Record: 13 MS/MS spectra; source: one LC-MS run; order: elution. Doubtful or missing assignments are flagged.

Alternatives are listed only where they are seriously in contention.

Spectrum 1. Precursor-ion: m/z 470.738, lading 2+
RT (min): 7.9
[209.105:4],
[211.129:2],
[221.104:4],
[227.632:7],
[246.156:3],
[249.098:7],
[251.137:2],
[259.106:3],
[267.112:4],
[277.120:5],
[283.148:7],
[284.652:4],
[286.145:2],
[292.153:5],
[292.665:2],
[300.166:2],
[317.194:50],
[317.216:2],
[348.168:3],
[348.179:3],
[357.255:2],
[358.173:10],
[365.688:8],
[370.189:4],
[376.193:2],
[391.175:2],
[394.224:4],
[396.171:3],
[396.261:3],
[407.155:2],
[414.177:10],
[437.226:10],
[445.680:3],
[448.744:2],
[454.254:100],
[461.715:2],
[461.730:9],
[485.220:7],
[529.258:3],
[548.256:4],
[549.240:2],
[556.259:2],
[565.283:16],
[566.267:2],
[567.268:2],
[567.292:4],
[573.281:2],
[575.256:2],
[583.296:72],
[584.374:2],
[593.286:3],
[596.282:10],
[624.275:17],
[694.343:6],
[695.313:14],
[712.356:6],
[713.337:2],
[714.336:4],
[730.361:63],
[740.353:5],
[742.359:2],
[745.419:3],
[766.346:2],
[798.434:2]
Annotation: 246.156 y2 +AR; 317.194 y3 +A; 454.254 y4 +H; 227.632 y4++; 583.296 y5 +E; 292.153 y5++; 730.361 y6 +F; 365.688 y6++; 358.173 b3 +[Glu->pyro-Glu]-EVF; 624.275 b5 +EH; 695.313 b6 +A; 766.346 b7 +A; 300.166 y3-NH3; 437.226 y4-NH3; 565.283 y5-H2O; 566.267 y5-NH3; 283.148 y5-H2O++; 712.356 y6-H2O; 713.337 y6-NH3; 596.282 a5; 461.730 parent-H2O++; 209.105 int(HA); 259.106 int(FE-H2O); 277.120 int(FE); 414.177 int(FEH)
Candidates: {"[Glu->pyro-Glu]-EVFEHAAR": "moderate"}

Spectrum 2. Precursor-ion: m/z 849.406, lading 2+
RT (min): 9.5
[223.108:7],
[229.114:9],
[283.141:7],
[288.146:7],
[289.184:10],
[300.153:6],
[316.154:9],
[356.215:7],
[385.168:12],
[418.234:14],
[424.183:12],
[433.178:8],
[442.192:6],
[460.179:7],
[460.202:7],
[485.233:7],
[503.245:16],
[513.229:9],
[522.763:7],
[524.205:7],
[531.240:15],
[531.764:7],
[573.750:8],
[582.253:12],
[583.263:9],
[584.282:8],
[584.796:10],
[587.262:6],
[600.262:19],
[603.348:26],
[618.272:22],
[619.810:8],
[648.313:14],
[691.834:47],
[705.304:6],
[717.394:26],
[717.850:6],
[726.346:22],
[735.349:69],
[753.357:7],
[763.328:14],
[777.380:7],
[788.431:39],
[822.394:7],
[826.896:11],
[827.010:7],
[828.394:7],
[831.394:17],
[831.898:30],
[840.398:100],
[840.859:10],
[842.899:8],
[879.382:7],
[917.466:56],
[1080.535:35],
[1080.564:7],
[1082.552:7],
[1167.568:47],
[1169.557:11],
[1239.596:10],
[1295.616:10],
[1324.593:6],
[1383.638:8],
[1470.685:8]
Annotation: 289.184 y3 +AAK; 418.234 y4 +E; 603.348 y5 +K[Carbamidomethyl]; 717.394 y6 +N; 788.431 y7 +A; 917.466 y8 +E; 1080.535 y9 +Y; 1167.568 y10 +S; 584.282 y10++; 619.810 y11++ +A; 1295.616 y12 +G; 648.313 y12++; 691.834 y13++ +S; 735.349 y14++ +S; 229.114 b2 +EV; 316.154 b3 +S; 460.202 b5 +SG; 531.240 b6 +A; 618.272 b7 +S; 705.304 b13++; 531.764 y9-H2O++; 726.346 y14-H2O++; 385.168 b4-H2O; 442.192 b5-H2O; 513.229 b6-H2O; 600.262 b7-H2O; 763.328 b8-H2O; 503.245 a6; 840.398 parent-H2O++
Candidates: {"EVSSGASYEANK[Carbamidomethyl]EAAK": "moderate"}

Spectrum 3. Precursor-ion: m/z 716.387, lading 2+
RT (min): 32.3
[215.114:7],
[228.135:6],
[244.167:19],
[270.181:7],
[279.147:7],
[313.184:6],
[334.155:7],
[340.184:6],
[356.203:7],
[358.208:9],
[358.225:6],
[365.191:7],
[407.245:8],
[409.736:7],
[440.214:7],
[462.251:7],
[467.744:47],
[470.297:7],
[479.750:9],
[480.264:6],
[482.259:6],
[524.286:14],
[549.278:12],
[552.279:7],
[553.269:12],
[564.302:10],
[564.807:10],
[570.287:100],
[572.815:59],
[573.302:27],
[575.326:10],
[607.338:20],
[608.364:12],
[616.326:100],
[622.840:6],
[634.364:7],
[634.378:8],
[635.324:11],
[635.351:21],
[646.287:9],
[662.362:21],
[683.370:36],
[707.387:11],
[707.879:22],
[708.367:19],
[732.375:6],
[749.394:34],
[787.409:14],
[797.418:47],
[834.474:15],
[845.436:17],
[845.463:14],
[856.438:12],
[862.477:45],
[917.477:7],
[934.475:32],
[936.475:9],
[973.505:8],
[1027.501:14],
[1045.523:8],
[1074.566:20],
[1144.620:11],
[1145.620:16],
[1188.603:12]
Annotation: 244.167 y2 +PK; 358.208 y3 +N; 570.287 y5 +PN[Deamidated]; 683.370 y6 +I; 797.418 y7 +N; 934.475 y8 +H; 467.744 y8++; 524.286 y9++ +L; 1144.620 y10 +P; 572.815 y10++; 616.326 y11++ +S; 635.351 b6; 749.394 b7 +N; 862.477 b8 +I; 480.264 b9++ +P; 1074.566 b10 +N[Deamidated]; 1188.603 b11 +N; 553.269 y5-NH3; 564.302 y10-NH3++; 732.375 b7-NH3; 845.463 b8-NH3; 707.387 parent-H2O++; 707.879 parent-NH3++; 228.135 int(NI); 365.191 int(LHN); 440.214 int(NIPN[Deamidated]); 564.807 y10-NH3++ isotope
Candidates: {"SISPLHNIPN[Deamidated]NPK": "high"}

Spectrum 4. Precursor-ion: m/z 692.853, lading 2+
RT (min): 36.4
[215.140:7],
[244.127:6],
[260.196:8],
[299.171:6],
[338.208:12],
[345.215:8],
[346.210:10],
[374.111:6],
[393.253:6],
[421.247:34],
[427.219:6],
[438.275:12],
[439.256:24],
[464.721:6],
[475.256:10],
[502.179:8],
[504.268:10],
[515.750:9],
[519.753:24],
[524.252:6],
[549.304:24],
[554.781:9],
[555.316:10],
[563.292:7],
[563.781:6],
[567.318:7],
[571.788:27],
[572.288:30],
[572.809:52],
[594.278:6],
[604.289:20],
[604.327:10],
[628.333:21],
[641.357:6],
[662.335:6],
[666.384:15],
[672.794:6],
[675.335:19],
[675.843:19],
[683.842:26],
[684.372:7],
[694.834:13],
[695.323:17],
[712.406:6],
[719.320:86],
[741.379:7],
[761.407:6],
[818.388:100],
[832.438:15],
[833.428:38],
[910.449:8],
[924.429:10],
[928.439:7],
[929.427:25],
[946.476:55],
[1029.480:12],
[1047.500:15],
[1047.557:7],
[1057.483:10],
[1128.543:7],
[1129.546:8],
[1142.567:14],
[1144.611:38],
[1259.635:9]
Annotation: 346.210 y3 +QAK; 475.256 y4 +E; 604.289 y5 +E; 719.320 y6 +D; 818.388 y7 +V; 1047.500 y9 +TQ; 524.252 y9++; 338.208 b3 +[Glu->pyro-Glu]-ELL; 439.256 b4 +T; 567.318 b5 +Q; 666.384 b6 +V; 910.449 b8 +DE; 928.439 y8-H2O; 929.427 y8-NH3; 464.721 y8-H2O++; 1029.480 y9-H2O; 1142.567 y10-H2O; 571.788 y10-H2O++; 572.288 y10-NH3++; 628.333 y11-H2O++; 421.247 b4-H2O; 549.304 b5-H2O; 683.842 parent-H2O++; 215.140 int(LT); 502.179 int(DEEQ)
Candidates: {"[Glu->pyro-Glu]-ELLTQVDEEQAK": "low"}

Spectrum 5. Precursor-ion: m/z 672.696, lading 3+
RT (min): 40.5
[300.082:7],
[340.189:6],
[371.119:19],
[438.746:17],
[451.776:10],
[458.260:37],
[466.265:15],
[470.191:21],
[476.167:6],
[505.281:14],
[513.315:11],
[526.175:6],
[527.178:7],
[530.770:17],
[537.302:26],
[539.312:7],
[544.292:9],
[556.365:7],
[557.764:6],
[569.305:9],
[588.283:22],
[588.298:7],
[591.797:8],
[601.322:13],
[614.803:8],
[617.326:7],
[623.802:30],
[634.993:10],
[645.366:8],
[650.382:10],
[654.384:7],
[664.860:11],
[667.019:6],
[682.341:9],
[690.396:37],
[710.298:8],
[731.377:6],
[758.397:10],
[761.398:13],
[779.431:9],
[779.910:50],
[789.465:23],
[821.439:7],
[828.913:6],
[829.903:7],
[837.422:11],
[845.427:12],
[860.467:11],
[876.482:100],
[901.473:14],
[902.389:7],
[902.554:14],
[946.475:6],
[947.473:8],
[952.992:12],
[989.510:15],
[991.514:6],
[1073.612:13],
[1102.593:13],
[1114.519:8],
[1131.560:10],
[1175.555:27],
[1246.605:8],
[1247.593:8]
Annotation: 505.281 y4; 690.396 y5 +K[Carbamidomethyl]; 789.465 y6 +V; 902.554 y7 +L; 451.776 y7++; 1073.612 y9 +GN; 617.326 y10++ +C[Carbamidomethyl]; 731.377 y12++ +VE; 779.910 y13++ +P; 837.422 y14++ +D; 901.473 y15++ +K; 634.993 y16+++ +T; 458.260 b4; 654.384 b6 +PV; 1114.519 b10; 557.764 b10++; 828.913 y14-NH3++; 667.019 parent-NH3+++; 544.292 int(VK[Carbamidomethyl]QM)
Candidates: {"LTKDPVEC[Carbamidomethyl]GNLVK[Carbamidomethyl]QMVK": "high"}

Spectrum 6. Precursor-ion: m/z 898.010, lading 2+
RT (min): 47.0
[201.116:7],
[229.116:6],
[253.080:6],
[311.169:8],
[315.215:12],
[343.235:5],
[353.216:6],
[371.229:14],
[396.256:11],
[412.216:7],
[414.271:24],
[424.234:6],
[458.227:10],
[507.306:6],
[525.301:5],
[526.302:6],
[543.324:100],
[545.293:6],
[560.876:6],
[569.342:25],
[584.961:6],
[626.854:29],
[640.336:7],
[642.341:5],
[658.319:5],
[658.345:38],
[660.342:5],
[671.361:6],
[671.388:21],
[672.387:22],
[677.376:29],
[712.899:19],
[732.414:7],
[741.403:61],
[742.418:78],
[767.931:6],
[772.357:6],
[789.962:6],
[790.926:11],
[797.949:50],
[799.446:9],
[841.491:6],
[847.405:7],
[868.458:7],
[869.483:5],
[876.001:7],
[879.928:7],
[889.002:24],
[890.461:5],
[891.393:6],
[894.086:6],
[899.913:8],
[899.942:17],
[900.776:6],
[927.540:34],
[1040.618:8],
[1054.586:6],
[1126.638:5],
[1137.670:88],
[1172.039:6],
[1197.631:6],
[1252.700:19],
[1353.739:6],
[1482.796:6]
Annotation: 671.388 y6; 742.418 y7 +A; 927.540 y8 +K[Carbamidomethyl]; 1040.618 y9 +I; 1137.670 y10 +P; 569.342 y10++; 1353.739 y12 +TD; 677.376 y12++; 712.899 y13++ +A; 741.403 y14++ +G; 797.949 y15++ +L; 371.229 b4; 543.324 b6 +AT; 658.345 b7 +D; 1252.700 b12; 626.854 b12++; 526.302 y5-NH3; 732.414 y14-H2O++; 353.216 b4-H2O; 525.301 b6-H2O; 640.336 b7-H2O; 343.235 a4; 889.002 parent-H2O++
Candidates: {"SILGATDPIK[Carbamidomethyl]AQPGTIR": "moderate"}

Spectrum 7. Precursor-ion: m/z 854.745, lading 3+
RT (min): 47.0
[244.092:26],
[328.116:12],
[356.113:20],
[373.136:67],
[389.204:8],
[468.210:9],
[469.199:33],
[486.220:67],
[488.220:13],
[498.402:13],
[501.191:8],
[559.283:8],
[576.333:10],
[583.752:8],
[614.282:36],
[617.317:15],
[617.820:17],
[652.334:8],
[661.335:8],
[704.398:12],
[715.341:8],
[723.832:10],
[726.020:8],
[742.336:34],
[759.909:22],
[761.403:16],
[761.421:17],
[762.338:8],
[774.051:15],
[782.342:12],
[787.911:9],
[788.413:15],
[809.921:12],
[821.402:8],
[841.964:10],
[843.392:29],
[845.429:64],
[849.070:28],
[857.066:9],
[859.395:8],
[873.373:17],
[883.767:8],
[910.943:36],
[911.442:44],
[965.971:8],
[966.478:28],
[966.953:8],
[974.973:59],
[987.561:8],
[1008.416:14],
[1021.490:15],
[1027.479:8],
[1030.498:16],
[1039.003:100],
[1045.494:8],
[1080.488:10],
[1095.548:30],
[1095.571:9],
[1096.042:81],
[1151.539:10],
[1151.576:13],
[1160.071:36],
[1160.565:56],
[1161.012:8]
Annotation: 576.333 y6; 704.398 y7 +Q; 761.421 y8 +G; 787.911 y15++; 845.429 y16++ +N[Deamidated]; 910.943 y17++ +M; 974.973 y18++ +Q; 1039.003 y19++ +Q; 1095.548 y20++ +I; 1160.071 y21++ +E; 244.092 b2 +DQ; 373.136 b3 +E; 486.220 b4 +I; 614.282 b5 +Q; 742.336 b6 +Q; 873.373 b7 +M; 965.971 y18-H2O++; 966.478 y18-NH3++; 1030.498 y19-NH3++; 1151.539 y21-NH3++; 356.113 b3-NH3; 468.210 b4-H2O; 469.199 b4-NH3; 849.070 parent-NH3+++; 788.413 y15++ isotope; 911.442 y17++ isotope; 1160.565 y21++ isotope
Candidates: {"DQEIQQMN[Deamidated]GRLETEQGQATSLGK": "moderate", "DQEIQQMNGRLETEQ[Deamidated]GQATSLGK": "very low"}

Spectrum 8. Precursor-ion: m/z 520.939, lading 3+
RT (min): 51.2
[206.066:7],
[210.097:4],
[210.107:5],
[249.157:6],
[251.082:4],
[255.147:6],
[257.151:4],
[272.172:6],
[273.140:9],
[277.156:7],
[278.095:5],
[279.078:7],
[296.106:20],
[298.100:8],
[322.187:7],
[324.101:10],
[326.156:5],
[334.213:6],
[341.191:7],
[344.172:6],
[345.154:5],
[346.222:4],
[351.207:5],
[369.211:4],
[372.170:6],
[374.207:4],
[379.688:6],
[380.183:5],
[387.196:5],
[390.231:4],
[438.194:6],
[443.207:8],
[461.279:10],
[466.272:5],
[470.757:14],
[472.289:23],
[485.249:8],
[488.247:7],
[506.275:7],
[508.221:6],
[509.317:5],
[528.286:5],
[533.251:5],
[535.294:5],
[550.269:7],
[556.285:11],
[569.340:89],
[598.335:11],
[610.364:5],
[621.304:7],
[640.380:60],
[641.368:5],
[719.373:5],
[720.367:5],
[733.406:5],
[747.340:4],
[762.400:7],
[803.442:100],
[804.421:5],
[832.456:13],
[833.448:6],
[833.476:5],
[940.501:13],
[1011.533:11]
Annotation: 272.172 y2 +PR; 472.289 y4 +SI; 569.340 y5 +P; 640.380 y6 +A; 803.442 y7 +Y; 940.501 y8 +H; 470.757 y8++; 1011.533 y9 +A; 506.275 y9++; 324.101 b2 +C[Carbamidomethyl]Y; 550.269 b4 +IL; 621.304 b5 +A; 379.688 b6++ +H; 255.147 y2-NH3; 296.106 a2; 277.156 int(YI); 322.187 int(LAH); 369.211 int(APSI); 372.170 int(AHY); 443.207 int(AHYA); 461.279 int(YILA); 485.249 int(LAHY)
Candidates: {"C[Carbamidomethyl]YILAHYAPSIPR": "very high"}

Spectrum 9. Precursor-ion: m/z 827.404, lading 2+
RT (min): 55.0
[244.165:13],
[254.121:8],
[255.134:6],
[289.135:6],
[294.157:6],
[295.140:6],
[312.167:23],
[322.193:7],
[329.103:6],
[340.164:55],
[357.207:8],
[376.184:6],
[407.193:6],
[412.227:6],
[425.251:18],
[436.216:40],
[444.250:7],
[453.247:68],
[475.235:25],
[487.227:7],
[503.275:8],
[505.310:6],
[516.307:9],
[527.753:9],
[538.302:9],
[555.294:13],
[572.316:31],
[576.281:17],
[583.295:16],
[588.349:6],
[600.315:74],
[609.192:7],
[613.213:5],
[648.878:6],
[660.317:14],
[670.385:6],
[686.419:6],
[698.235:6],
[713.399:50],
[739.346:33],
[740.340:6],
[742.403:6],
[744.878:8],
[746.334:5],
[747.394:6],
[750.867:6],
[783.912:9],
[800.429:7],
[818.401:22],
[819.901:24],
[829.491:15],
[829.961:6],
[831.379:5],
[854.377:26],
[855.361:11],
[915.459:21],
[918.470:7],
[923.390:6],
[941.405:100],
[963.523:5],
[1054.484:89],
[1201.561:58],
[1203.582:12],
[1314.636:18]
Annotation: 244.165 y2 +PK; 475.235 y4 +C[Carbamidomethyl]A; 576.281 y5 +T; 739.346 y6 +Y; 854.377 y7 +D; 941.405 y8 +S; 1054.484 y9 +I; 527.753 y9++; 1201.561 y10 +F; 1314.636 y11 +L; 340.164 b4; 453.247 b5 +L; 600.315 b6 +F; 713.399 b7 +I; 800.429 b8 +S; 915.459 b9 +D; 923.390 y8-H2O; 436.216 b5-NH3; 583.295 b6-NH3; 312.167 a4; 425.251 a5; 572.316 a6; 818.401 parent-H2O++
Candidates: {"PGGQLFISDYTC[Carbamidomethyl]APK": "very high"}

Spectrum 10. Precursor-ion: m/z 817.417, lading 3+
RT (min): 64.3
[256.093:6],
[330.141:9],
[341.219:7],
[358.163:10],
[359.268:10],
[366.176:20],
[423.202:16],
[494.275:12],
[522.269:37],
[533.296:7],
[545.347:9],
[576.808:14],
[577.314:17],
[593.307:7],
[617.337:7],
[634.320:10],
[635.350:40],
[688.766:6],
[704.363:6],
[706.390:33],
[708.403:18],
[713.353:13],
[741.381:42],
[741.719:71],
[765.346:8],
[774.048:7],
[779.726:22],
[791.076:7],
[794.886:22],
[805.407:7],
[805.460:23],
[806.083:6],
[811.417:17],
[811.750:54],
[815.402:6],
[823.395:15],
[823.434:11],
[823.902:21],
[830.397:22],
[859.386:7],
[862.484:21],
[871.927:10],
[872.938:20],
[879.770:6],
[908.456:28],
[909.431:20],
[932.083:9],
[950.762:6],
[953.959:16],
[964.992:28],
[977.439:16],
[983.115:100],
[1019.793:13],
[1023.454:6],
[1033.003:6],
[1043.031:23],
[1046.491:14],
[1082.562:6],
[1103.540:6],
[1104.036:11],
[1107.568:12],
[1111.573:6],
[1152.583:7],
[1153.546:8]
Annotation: 359.268 y3 +LVK; 545.347 y4 +W; 708.403 y5 +Y; 823.434 y6 +D; 533.296 y8++ +GK[Carbamidomethyl]; 1152.583 y9 +S; 576.808 y9++; 634.320 y10++ +D; 713.353 y12++ +GT; 794.886 y13++ +Y; 823.395 y14++ +G; 872.938 y15++ +V; 908.456 y16++ +A; 964.992 y17++ +L; 1043.031 y19++ +GV; 1111.573 y20++ +H; 741.381 y20+++; 779.726 y21+++ +D; 366.176 b3 +LDH; 423.202 b4 +G; 522.269 b5 +V; 635.350 b6 +L; 706.390 b7 +A; 805.460 b8 +V; 862.484 b9 +G; 1082.562 b11 +YG; 871.927 b17++; 1046.491 b19++ +YW; 617.337 b6-H2O; 805.407 b16-H2O++; 494.275 a5; 811.417 parent-H2O+++; 811.750 parent-NH3+++; 341.219 int(GVLA); 577.314 y9++ isotope; 741.719 y20+++ isotope; 823.902 y14++ isotope
Candidates: {"LDHGVLAVGYGTDSGK[Carbamidomethyl]DYWLVK": "moderate"}

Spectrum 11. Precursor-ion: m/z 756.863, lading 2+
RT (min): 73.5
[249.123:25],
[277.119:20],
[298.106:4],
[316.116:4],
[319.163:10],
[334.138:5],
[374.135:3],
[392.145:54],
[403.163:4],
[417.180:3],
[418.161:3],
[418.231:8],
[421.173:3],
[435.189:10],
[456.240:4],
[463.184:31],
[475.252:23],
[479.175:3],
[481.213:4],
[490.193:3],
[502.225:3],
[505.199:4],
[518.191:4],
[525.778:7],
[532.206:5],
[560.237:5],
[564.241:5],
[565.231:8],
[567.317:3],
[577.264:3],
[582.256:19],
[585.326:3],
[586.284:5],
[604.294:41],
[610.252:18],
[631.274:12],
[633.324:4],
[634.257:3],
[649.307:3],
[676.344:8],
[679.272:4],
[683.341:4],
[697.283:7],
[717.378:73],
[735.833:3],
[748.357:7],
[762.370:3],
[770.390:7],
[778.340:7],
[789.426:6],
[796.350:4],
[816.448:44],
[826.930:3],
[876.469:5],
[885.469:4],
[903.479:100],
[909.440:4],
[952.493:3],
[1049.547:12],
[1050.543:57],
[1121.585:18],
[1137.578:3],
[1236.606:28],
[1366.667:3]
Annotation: none
Candidates: unassigned

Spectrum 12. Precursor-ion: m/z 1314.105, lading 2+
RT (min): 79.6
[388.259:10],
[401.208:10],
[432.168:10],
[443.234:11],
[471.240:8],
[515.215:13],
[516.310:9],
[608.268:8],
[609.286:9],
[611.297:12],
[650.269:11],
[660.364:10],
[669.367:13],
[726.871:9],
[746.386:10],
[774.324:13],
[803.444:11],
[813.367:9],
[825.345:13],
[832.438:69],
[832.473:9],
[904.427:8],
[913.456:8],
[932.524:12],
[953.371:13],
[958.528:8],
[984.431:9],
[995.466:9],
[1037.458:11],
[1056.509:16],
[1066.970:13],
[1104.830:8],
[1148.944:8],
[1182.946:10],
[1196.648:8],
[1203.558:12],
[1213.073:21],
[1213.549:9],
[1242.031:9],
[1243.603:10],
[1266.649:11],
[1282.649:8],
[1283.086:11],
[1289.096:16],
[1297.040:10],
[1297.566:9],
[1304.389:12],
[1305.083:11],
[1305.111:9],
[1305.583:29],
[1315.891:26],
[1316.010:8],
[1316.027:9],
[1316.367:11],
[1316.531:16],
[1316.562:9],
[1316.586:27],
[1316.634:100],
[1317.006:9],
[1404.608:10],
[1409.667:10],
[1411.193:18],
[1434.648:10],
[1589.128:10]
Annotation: 650.269 y6; 774.324 b5; 813.367 b13-NH3++
Candidates: {"YYFYHGLSWPQLSYVAEDDSGK via the M+2 peak": "low", "MYHSNQSILC[Carbamidomethyl]SDC[Carbamidomethyl]NITFRSHR via the M+1 peak": "very low", "YYFYHGLSWPQ[Deamidated]LSYVAEDDSGK via the M+1 peak": "very low"}

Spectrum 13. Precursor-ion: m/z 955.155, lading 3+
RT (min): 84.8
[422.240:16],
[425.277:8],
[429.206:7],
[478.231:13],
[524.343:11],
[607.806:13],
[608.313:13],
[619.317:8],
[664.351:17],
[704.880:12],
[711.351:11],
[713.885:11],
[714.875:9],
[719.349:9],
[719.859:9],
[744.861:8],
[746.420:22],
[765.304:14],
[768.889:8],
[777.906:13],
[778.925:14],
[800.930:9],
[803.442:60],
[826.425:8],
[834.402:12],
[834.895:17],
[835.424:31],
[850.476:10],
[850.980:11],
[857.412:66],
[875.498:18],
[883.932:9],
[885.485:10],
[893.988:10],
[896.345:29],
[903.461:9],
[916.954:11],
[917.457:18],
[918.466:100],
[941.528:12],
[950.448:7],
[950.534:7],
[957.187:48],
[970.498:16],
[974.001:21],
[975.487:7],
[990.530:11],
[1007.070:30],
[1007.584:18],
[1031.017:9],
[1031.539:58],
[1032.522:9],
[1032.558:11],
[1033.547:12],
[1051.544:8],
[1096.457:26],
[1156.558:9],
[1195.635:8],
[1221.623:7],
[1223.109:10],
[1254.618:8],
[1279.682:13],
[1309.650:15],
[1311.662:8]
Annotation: 422.240 y3 +FQK; 746.420 y6 +PNL; 803.442 y7 +G; 918.466 y8 +N[Deamidated]; 1031.539 y9 +I; 1309.650 y11 +DY; 719.349 y12++ +Q; 768.889 y13++ +V; 1254.618 y21++; 1051.544 b9; 607.806 b10++ +Y; 664.351 b11++ +I; 713.885 b12++ +V; 777.906 b13++ +Q; 835.424 b14++ +D; 916.954 b15++ +Y; 1031.017 b17++ +IN[Deamidated]; 1221.623 b21++; 1033.547 b9-H2O; 704.880 b12-H2O++; 826.425 b14-H2O++; 1156.558 b20-NH3++; 917.457 b15++ isotope
Candidates: {"EILESQTHIYIVQDYIN[Deamidated]GPNLFQK": "very high"}

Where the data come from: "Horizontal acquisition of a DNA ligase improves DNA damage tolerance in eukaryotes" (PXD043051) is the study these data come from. The sample is from Adineta vaga. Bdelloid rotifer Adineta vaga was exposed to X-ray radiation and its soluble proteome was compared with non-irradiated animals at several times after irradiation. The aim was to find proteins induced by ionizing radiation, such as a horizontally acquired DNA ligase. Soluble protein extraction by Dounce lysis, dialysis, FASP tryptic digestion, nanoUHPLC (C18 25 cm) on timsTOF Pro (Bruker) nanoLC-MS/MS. The digesting enzyme was trypsin. Measurements were performed with timsTOF Pro as the instrument.